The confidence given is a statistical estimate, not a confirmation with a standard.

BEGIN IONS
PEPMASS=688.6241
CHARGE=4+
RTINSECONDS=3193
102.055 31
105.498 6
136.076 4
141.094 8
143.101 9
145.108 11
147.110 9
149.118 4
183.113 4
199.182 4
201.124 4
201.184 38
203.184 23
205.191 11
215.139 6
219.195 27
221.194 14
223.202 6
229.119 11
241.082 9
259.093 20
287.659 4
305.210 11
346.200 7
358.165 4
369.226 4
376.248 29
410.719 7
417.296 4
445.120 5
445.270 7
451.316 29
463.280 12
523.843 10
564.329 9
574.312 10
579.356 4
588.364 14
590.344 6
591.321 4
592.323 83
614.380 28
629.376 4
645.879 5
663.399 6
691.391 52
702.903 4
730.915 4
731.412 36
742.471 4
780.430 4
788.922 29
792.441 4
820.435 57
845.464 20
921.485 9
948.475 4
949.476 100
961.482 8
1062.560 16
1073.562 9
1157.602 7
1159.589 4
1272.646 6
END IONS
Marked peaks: 451.316 -> y1 +K[+304.2054], 614.380 -> y2 +Y, 523.843 -> y3 2+ +K[+304.2054], 588.364 -> y4 2+ +E, 645.879 -> y5 2+ +D, 702.903 -> y6 2+ +N, 731.412 -> y7 2+ +G, 788.922 -> y8 2+ +D, 845.464 -> y9 2+ +L, 376.248 -> b1 +[+304.2054]-A, 463.280 -> b2 +S, 592.323 -> b3 +E, 691.391 -> b4 +V, 820.435 -> b5 +E, 949.476 -> b6 +E, 1062.560 -> b7 +I, 579.356 -> y4-H2O 2+, 445.270 -> b2-H2O, 574.312 -> b3-H2O, 564.329 -> a3, 663.399 -> a4, 792.441 -> a5, 921.485 -> a6, 201.124 -> int EV-CO, 229.119 -> int EV, 241.082 -> int EE-H2O, 259.093 -> int EE, 358.165 -> int EVE, 102.055 -> immonium E, 136.076 -> immonium Y, 305.210 -> intact tag
Sequences that fit:
1) [+304.2054]-ASEVEEILDGNDEK[+304.2054]YK[+304.2054], 0.99
Modifications: an iTRAQ 8-plex tag on the N-terminus, an iTRAQ 8-plex tag on K14 and an iTRAQ 8-plex tag on K16 | Intensity explained: 71% | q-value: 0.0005 | Protein match: SWI/SNF-related matrix-associated actin-dependent regulator of chromatin subfamily B member 1 (Smarcb1, A0ABK0KYM1) | Residues: 116-131 | Measured neutral mass: 2750.467 Da | Residues the ladder does not order: none

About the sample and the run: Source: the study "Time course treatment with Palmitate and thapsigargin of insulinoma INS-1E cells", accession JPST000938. Sample: Rattus rattus. Proteins digested, iTRAQ 8-plex labelled, pooled, fractionated by liquid chromatography (fractions each run separately), analysed by LC-MS/MS on LTQ Orbitrap Velos. Conditions of this sample: material: INS-1E insulinoma cells; strain: INS-1E. The protease used was trypsin. Precursors were fragmented using HCD; instrument: LTQ Orbitrap Velos.